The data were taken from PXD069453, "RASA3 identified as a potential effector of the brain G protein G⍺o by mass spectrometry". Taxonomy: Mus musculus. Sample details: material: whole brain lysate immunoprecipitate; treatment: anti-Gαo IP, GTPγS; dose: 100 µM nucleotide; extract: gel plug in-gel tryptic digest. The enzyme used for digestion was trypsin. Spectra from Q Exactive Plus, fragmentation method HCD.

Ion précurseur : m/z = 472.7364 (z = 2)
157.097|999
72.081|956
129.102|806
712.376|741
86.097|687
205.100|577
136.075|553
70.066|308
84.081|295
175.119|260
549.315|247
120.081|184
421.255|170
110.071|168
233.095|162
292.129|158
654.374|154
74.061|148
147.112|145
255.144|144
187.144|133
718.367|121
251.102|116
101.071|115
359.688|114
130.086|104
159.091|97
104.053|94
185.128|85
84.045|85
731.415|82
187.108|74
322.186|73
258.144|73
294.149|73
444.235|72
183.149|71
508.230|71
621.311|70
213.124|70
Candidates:
1) TMYQVFR, 0.99
Formula: C43H65N11O11S
Theoretical neutral mass: 943.4586 Da
Precursor mass error: -0.3 ppm
Backbone bonds with an ion: 5 of 6
Source protein: Long-chain-fatty-acid--CoA ligase 6 (Acsl6, Q91WC3)
Organism: Mus musculus
Order taken from the database: T1-M2
Peak annotations: 72.081 is immonium V | 74.061 is a1 | 84.045 is immonium Q-NH3 | 101.071 is immonium Q | 104.053 is immonium M | 120.081 is immonium F | 136.075 is immonium Y | 175.119 is y1 | 205.100 is a2 | 233.095 is b2 | 292.129 is int. YQ | 322.186 is y2 | 421.255 is y3 | 549.315 is y4 | 712.376 is y5